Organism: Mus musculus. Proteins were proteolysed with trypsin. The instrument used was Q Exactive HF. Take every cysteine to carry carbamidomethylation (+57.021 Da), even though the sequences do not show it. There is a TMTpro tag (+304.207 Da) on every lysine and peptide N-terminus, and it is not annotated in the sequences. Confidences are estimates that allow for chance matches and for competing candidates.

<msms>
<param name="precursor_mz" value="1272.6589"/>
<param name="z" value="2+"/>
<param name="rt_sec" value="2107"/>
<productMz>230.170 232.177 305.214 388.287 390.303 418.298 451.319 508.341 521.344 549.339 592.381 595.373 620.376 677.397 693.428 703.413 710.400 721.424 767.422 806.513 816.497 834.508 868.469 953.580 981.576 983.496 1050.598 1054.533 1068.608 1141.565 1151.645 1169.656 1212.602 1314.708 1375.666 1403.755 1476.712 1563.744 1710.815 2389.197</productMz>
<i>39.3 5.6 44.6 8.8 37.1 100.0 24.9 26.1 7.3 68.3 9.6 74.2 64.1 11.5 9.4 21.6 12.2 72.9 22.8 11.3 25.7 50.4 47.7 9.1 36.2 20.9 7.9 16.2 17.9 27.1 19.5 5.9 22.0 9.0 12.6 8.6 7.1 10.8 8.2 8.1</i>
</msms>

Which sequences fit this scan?
LMATLFSTYASADTGDSGK [0.99]

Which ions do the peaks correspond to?
451.319 = y1 +K | 508.341 = y2 +G | 595.373 = y3 +S | 710.400 = y4 +D | 767.422 = y5 +G | 868.469 = y6 +T | 983.496 = y7 +D | 1054.533 = y8 +A | 1141.565 = y9 +S | 1212.602 = y10 +A | 1375.666 = y11 +Y | 1476.712 = y12 +T | 1563.744 = y13 +S | 1710.815 = y14 +F | 418.298 = b1 +L | 549.339 = b2 +M | 620.376 = b3 +A | 721.424 = b4 +T | 834.508 = b5 +L | 981.576 = b6 +F | 1068.608 = b7 +S | 1169.656 = b8 +T | 1403.755 = b10 +YA | 703.413 = b4-18 | 816.497 = b5-18 | 1050.598 = b7-18 | 1151.645 = b8-18 | 1314.708 = b9-18 | 390.303 = a1 | 521.344 = a2 | 592.381 = a3 | 693.428 = a4 | 806.513 = a5 | 953.580 = a6 | 305.214 = intact tag

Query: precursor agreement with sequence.
Theoretical m/z = 1272.6610, thus error = -1.7 ppm.

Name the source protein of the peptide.
Myosin-6 (Myh6, Q02566), residues 617 to 635.

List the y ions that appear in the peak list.
y1, y2, y3, y4, y5, y6, y7, y8, y9, y10, y11, y12, y13 and y14.